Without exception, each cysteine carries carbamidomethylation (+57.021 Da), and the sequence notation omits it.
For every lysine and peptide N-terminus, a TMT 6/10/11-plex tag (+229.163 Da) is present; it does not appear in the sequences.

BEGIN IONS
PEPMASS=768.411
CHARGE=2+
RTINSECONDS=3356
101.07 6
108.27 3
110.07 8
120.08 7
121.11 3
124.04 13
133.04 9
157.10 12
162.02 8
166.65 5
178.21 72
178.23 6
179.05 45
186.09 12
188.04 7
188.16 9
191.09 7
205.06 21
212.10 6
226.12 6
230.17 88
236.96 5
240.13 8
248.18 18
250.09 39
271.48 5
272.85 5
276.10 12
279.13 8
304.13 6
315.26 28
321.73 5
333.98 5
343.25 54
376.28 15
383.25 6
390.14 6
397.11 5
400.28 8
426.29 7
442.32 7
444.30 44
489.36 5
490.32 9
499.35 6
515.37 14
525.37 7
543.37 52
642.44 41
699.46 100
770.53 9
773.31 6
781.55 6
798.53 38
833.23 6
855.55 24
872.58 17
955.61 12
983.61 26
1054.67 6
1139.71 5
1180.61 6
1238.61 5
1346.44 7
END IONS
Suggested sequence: ITVVGVGQVGM[+15.9949]AC (prob. 0.99)
Mods: oxidation on M11; Formula: C62[13C]4H115N16[15N]O20S2; Bond coverage: 11 of 12; Taxon: Mus musculus; Peptide ends: one end was not made by the enzyme
Annotation: 699.46: b5+, 230.17: tag ion, 343.25: b1+, 543.37: b3+, 179.05: y1+, 444.30: b2+, 642.44: b4+, 250.09: y2+, 798.53: b6+, 315.26: a1+, 983.61: b8+, 855.55: b7+, 205.06: int. GM[+15.9949], 515.37: a3+, 186.09: int. GQ, 276.10: int. GM[+15.9949]A, 157.10: int. VG, 770.53: a6+, 133.04: Imm-C(cam), 525.37: b3-H2O+, 426.29: b2-H2O+, 101.07: Imm-Q, 390.14: y4-CH4SO+, 304.13: int. VGM[+15.9949], 1139.71: b10+

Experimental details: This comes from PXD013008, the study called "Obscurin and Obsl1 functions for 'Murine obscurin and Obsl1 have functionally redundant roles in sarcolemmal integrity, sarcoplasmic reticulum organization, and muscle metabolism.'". Material from Mus musculus was analysed. Sample details: run type: fraction series; material: soleus muscle. The peptides result from digestion with trypsin. MS2 spectra: HCD, acquired on LTQ Orbitrap Elite.